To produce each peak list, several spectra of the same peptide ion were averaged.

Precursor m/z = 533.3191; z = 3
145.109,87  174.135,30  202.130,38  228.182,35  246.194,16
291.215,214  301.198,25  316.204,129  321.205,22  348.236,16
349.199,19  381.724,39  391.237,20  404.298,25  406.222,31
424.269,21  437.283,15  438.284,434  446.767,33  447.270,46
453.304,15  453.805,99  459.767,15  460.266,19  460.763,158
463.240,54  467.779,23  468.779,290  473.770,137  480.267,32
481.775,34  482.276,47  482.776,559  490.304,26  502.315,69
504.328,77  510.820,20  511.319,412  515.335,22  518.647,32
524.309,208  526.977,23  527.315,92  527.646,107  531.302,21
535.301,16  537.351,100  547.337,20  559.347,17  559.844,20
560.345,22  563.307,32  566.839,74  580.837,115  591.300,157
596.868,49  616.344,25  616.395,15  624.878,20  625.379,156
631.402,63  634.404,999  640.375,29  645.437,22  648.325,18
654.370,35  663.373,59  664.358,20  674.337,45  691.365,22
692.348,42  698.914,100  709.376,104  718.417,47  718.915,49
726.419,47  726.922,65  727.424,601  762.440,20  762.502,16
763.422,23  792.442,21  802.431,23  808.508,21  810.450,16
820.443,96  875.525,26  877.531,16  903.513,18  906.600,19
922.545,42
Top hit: [+144.1021]-GFGGQTK[+144.1021]PVFK[+144.1021], 99%
Molecular formula: C67[13C]9H120N17[15N]3O17
Protein: Large ribosomal subunit protein eL42 (RPL44, O97231)
Species: Plasmodium falciparum
Stretches of unproven order: none
Peak labels: 145.109 (intact tag); 174.135 (a1); 202.130 (b1); 291.215 (y1); 321.205 (a2); 349.199 (b2); 406.222 (b3); 438.284 (y2); 453.805 (y5++); 463.240 (b4); 473.770 (b7-H2O++); 482.776 (b7++); 502.315 (internal QTK[+144.1021]); 504.328 (y6++); 527.315 (p-H2O+++); 527.646 (p-NH3+++); 531.302 (b8++); 537.351 (y3); 559.347 (y7-H2O++); 559.844 (y7-NH3++); 560.345 (y7-NH3++ iso1); 563.307 (a5); 580.837 (b9++); 591.300 (b5); 596.868 (y8++); 616.395 (y4-H2O); 625.379 (y9++); 634.404 (y4); 654.370 (b10++); 664.358 (a6); 674.337 (b6-H2O); 692.348 (b6); 698.914 (y10++); 906.600 (y5)

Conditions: The biological material was derived from Plasmodium falciparum. Ion dissociation was performed by HCD.